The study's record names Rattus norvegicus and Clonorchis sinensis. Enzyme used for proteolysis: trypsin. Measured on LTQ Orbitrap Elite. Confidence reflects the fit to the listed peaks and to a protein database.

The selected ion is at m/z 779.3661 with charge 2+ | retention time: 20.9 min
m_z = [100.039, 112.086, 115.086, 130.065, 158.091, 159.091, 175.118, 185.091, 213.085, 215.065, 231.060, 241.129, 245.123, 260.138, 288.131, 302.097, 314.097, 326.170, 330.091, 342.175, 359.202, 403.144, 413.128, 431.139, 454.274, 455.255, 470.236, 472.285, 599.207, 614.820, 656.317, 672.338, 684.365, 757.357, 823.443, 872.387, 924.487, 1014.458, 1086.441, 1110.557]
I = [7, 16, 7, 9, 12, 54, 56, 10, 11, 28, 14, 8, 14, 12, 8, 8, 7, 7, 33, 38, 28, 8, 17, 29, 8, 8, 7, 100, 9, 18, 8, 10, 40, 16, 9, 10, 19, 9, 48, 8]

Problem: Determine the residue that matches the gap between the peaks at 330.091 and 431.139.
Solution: A gap of 101.048 fits threonine (T), residue mass 101.048.

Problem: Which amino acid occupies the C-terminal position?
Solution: Arginine, i.e. R.

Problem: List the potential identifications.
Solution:
1) (ac)-GDDTWTRPDLPSR [0.99]

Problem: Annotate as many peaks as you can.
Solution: 100.039 -> b(1), 112.086 -> imm. R-NH3, 158.091 -> y(1)-NH3, 159.091 -> imm. W, 175.118 -> y(1), 185.091 -> int PS, 213.085 -> int PD, 215.065 -> b(2), 231.060 -> int DD, 245.123 -> y(2)-NH3, 260.138 -> int TW-CO, 288.131 -> int TW, 302.097 -> a(3), 326.170 -> int PDL, 330.091 -> b(3), 342.175 -> y(3)-NH3, 359.202 -> y(3), 403.144 -> a(4), 413.128 -> b(4)-H2O, 431.139 -> b(4), 454.274 -> y(4)-H2O, 455.255 -> y(4)-NH3, 470.236 -> int TRPD, 472.285 -> y(4), 599.207 -> b(5)-H2O, 614.820 -> y(10)^2, 672.338 -> y(11)^2, 684.365 -> y(6), 823.443 -> y(7)-NH3, 924.487 -> y(8)-NH3, 1086.441 -> b(9), 1110.557 -> y(9)-NH3

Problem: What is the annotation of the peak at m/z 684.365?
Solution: At m/z 684.365: y(6), corresponding to the last 6 residues (PDLPSR), charge 1+.

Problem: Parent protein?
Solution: Cystathionine beta-synthase (CSKR_113696, A0A8T1MXP9, Clonorchis sinensis), residues 2 to 14.

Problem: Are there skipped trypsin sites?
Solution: No site was missed.

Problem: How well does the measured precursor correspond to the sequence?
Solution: -2.8 ppm, based on a calculated m/z of 779.3682.